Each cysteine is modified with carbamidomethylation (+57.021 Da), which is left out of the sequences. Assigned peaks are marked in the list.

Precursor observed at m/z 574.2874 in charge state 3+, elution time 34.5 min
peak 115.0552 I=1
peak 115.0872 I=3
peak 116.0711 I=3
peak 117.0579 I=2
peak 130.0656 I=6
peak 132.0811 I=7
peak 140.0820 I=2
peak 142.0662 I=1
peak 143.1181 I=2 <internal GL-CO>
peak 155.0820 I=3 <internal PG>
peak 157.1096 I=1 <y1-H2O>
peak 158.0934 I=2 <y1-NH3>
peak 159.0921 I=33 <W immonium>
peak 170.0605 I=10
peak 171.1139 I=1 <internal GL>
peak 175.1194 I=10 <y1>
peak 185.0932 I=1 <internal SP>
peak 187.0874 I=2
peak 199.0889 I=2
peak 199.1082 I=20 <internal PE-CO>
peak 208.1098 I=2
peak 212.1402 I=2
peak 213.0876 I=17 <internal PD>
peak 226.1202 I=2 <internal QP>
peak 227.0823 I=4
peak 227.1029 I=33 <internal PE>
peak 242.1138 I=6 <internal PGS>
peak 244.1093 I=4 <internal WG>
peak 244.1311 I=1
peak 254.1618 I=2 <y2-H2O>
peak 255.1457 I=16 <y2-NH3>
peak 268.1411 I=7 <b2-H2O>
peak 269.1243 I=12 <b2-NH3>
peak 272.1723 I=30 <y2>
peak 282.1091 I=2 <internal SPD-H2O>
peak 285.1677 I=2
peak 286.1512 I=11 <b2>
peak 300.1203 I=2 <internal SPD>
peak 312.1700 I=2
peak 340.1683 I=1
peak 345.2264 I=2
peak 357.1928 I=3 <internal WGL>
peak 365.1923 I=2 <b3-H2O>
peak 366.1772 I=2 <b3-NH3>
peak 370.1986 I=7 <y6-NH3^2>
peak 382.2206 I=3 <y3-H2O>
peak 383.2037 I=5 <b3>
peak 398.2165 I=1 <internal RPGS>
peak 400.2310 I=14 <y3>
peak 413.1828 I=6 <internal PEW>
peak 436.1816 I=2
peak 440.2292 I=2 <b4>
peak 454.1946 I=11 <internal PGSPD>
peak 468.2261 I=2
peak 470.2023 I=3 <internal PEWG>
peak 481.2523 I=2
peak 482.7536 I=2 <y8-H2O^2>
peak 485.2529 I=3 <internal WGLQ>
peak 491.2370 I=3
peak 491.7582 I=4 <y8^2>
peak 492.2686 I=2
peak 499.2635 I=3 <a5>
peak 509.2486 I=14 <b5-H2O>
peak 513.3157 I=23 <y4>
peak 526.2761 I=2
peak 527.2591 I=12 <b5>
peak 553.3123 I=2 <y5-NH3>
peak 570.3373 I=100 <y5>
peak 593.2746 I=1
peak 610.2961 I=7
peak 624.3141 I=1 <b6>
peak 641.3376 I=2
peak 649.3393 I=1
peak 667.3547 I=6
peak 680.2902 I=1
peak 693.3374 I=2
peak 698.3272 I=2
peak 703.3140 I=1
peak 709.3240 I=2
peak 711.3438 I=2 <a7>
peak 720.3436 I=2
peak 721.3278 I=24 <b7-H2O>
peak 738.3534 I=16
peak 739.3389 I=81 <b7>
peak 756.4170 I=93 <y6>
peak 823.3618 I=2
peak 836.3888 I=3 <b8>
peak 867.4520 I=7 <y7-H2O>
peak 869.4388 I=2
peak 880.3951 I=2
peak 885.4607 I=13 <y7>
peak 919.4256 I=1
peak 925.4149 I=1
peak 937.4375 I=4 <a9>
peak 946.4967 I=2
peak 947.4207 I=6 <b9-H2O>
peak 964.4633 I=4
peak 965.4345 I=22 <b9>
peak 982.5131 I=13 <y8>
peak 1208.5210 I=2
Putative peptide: Q[+0.9840]RPGSPDPEWGLQPR (confidence 99%)
Molecular formula: C75H113N23O24 | Monoisotopic mass: 1719.8329 Da | Error: +4.3 ppm | Protein match: Transmembrane protein C16orf54 (C16orf54, Q6UWD8) | Protein positions: 190-204 | Stretches of unproven order: Q1-R2

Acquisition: Species sampled: Homo sapiens. Cleaved with trypsin. Spectra were acquired by HCD fragmentation.